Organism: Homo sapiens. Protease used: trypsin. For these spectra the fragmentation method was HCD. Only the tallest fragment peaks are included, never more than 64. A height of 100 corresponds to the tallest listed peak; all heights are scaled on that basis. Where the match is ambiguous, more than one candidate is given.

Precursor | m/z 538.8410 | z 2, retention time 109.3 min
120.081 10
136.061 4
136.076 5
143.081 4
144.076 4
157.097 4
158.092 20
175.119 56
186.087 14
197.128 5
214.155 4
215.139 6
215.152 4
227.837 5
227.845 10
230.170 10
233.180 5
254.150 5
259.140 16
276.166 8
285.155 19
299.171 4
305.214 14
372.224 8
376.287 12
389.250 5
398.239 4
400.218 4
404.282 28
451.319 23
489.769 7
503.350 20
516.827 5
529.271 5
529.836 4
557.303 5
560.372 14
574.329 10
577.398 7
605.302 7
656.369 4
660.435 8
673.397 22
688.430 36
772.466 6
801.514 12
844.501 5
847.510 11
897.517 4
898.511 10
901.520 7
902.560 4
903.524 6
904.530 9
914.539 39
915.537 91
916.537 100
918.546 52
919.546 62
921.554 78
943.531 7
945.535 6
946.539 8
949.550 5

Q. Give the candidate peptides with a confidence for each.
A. [+304.2071]-VVGQLTR
Probability correct: 0.99
Not ruled out: nothing close

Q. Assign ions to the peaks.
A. {"175.119": "y1", "276.166": "y2", "389.250": "y3", "574.329": "y5", "673.397": "y6", "404.282": "b1", "503.350": "b2", "560.372": "b3", "688.430": "b4", "801.514": "b5", "902.560": "b6", "158.092": "y1-NH3", "259.140": "y2-NH3", "372.224": "y3-NH3", "557.303": "y5-NH3", "656.369": "y6-NH3", "376.287": "a1", "660.435": "a4", "529.836": "parent-H2O++", "285.155": "int VGQ", "299.171": "int GQL", "398.239": "int VGQL", "400.218": "int GQLT", "305.214": "cleaved tag"}

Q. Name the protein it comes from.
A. PRKC apoptosis WT1 regulator protein (PAWR, Q96IZ0), residues 334 to 340.